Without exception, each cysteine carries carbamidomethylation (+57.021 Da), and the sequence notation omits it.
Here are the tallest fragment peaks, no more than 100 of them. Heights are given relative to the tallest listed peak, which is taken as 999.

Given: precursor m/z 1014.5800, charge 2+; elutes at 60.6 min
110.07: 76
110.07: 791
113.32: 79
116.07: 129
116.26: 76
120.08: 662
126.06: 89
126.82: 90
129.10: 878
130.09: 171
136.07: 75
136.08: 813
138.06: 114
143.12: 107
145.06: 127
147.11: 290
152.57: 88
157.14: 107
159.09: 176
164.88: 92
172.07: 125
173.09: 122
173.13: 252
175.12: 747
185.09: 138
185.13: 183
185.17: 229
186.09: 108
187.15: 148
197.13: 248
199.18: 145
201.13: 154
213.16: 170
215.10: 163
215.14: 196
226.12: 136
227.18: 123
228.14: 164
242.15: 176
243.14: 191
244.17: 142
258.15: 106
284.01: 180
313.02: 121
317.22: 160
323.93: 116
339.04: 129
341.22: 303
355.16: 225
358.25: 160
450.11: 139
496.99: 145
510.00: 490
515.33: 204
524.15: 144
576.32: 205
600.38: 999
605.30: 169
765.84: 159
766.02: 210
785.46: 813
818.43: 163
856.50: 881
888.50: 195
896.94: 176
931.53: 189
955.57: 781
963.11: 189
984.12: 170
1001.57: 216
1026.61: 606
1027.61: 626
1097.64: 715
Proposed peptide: LVQ(+0.98)IEYALAAVAGGAPSVGIK - 95%
Modifications: deamidation on Q3
Elemental formula: C93H154N22O28
Monoisotopic mass: 2027.1303 Da
Explained intensity: 47%
Source protein: Proteasome subunit alpha type-2 (PSMA2, P25787)
Protein positions: 19-39
Neutral mass: 2027.145 Da
Stretches of unproven order: L1-V2, Q3-A7, G13-A15, P16-V18, G19-I20
Assigned peaks:
m/z 129.10: y_1-H2O
m/z 130.09: y_1-NH3
m/z 136.08: immonium Y
m/z 147.11: y_1
m/z 185.17: a_2
m/z 186.09: internal-AGG
m/z 213.16: b_2
m/z 226.12: internal-GAP
m/z 228.14: internal-VAG
m/z 242.15: internal-AAV
m/z 317.22: y_3
m/z 600.38: y_6
m/z 785.46: y_9
m/z 818.43: b_7
m/z 856.50: y_10
m/z 931.53: b_8
m/z 955.57: y_11
m/z 1026.61: y_12
m/z 1027.61: y_12 isotope
m/z 1097.64: y_13

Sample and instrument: In terms of species, the sample is from Homo sapiens. The proteins were cleaved with trypsin. The technique used to fragment the peptides was HCD.